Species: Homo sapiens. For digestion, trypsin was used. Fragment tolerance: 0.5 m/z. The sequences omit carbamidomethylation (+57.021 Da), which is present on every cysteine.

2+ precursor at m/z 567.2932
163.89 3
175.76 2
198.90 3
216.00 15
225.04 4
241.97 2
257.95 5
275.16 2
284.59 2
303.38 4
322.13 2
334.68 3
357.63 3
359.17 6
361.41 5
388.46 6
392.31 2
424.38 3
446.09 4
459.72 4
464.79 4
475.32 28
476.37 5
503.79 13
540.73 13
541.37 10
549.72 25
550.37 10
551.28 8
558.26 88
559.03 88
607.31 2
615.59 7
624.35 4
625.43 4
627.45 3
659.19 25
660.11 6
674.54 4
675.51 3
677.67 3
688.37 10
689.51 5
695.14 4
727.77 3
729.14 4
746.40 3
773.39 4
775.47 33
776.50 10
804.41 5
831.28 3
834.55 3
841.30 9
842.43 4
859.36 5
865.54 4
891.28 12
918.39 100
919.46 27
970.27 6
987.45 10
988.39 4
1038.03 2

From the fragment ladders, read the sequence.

The precursor at m/z 567.2932, charge 2+, has a neutral mass of 1132.572 Da.

From a start of water plus a proton (19.018), the y ions read from the C-terminal end:
y2 275.16: +256.14 = possibly K/Q + K/Q
y4 475.32: +200.16 = perhaps A + E, or L/I + S, or T + V (order unknown)
y6 688.37: +213.05 = perhaps G + R, or N + V (order unknown)
y7 775.47: +87.10 = S
y? 918.39: +142.92 = a gap, left open
Remaining mass between the last y ion and MH+: 215.19 = perhaps K/Q + S, or N + T (order unknown)

From a start of one proton (1.007), the b ions read from the N-terminal end:
b2 216.00: +214.99 = perhaps K/Q + S, or N + T (order unknown)
b? 359.17: +143.17 = a gap, left open
b? 446.09: +86.92 = S
b? 659.19: +213.10 = perhaps G + R, or N + V (order unknown)
b? 746.40: +87.21 = S
b? 859.36: +112.96 = L/I
b? 987.45: +128.09 = K/Q
From the last b ion to the whole peptide (MH+ - H2O): 128.12 = K/Q

So far the sequence reads [214.99 Da][143.17 Da]S[213.10 Da]SL(K/Q)(K/Q), with masses in place of the unread parts. Each L may be isoleucine.

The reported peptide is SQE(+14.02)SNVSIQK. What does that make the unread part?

214.99: SQ, 215.091 by calculation
143.17: E(+14.02), 143.058 by calculation
213.10: NV, 213.111 by calculation
Whole peptide: calculated 1132.572 Da, measured 1132.572.

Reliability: 90%
Fragment ions: 275.16 y2; 475.32 y4; 688.37 y6; 775.47 y7; 918.39 y8; 216.00 b2; 359.17 b3; 446.09 b4; 659.19 b6; 746.40 b7; 859.36 b8; 987.45 b9; 198.90 b2-NH3; 841.30 b8-H2O; 558.26 p-H2O++; 476.37 y4 M+1; 660.11 b6 M+1; 689.51 y6 M+1; 776.50 y7 M+1; 919.46 y8 M+1; 988.39 b9 M+1